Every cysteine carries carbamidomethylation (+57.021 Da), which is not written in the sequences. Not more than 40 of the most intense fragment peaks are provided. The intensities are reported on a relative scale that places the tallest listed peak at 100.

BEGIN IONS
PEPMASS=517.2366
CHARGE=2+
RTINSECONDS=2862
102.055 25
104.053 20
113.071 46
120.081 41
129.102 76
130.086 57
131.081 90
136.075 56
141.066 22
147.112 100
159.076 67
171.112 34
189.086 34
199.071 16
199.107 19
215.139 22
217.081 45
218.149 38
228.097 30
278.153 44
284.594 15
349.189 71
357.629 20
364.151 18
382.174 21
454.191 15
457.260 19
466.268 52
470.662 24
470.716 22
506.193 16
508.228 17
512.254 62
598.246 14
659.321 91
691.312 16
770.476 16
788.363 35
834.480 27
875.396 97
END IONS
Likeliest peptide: GTSEFYAMK
Confidence: 0.99
Precursor mass error: +0.0 ppm; Cleavages seen: 7 of 8; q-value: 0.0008; Taxon: Marchantia polymorpha; Neutral mass: 1032.459 Da; Order not shown by the fragments: G1-T2
Ions assigned: immonium E at 102.055, immonium M at 104.053, immonium F at 120.081, y(1)-H2O at 129.102, y(1)-NH3 at 130.086, a(2) at 131.081, immonium Y at 136.075, b(2)-H2O at 141.066, y(1) at 147.112, b(2) at 159.076, int TS at 189.086, int SE-H2O at 199.071, int SE at 217.081, b(3)-H2O at 228.097, y(2) at 278.153, y(3) at 349.189, int SEF at 364.151, int FYA at 382.174, parent-H2O++ at 508.228, y(4) at 512.254, y(5) at 659.321, y(6) at 788.363, y(7) at 875.396

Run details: Sample source (organism): Marchantia polymorpha. Conditions of this sample: run type: fraction series; material: thallus with rhizoids; pooled conditions: Tak-1, Tak-2, Mpfer-1, Mpmri-1; extract: strong cation exchange fractionation; fraction: SCX fraction 6. Peptides were generated by digestion with trypsin. Data were collected with HCD fragmentation on Q Exactive Plus.